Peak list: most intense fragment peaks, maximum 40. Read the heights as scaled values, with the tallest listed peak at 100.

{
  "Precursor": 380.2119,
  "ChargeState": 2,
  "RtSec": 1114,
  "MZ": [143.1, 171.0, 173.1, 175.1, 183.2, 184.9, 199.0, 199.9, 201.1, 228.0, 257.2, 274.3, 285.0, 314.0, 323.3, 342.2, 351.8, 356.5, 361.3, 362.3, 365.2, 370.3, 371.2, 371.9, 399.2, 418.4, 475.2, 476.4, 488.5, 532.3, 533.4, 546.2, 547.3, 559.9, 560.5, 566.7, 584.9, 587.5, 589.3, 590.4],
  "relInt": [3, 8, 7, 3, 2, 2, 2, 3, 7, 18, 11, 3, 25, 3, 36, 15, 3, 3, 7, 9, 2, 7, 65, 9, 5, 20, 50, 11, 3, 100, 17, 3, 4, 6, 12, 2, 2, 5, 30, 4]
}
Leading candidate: GGLGGGSVR
Probability correct: 0.99
Runners-up: none close
Mods: none | Calculated monoisotopic mass: 758.4035 Da | Precursor error: +7.6 ppm | Bond coverage: 7 of 8 | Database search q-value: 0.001 | Organism: Homo sapiens | Specificity: one end was not made by the enzyme
Peak identities: 175.1 -> y1 | 274.3 -> y2 | 361.3 -> y3 | 418.4 -> y4 | 475.2 -> y5 | 532.3 -> y6 | 323.3 -> y7^2 | 228.0 -> b3 | 285.0 -> b4 | 342.2 -> b5 | 399.2 -> b6 | 257.2 -> y2-NH3 or a4 | 371.2 -> precursor-H2O^2 | 476.4 -> y5+i | 533.4 -> y6+i

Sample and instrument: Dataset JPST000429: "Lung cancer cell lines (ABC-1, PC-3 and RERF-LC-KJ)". Organism(s): Homo sapiens. Experimental condition: strain: RERF-LC-KJ; material: cells; health: lung adenocarcinoma. Proteolytic enzyme: trypsin. Which instrument and fragmentation? LTQ Orbitrap and CID. Fragment masses are of low resolution, good to about 0.5 m/z.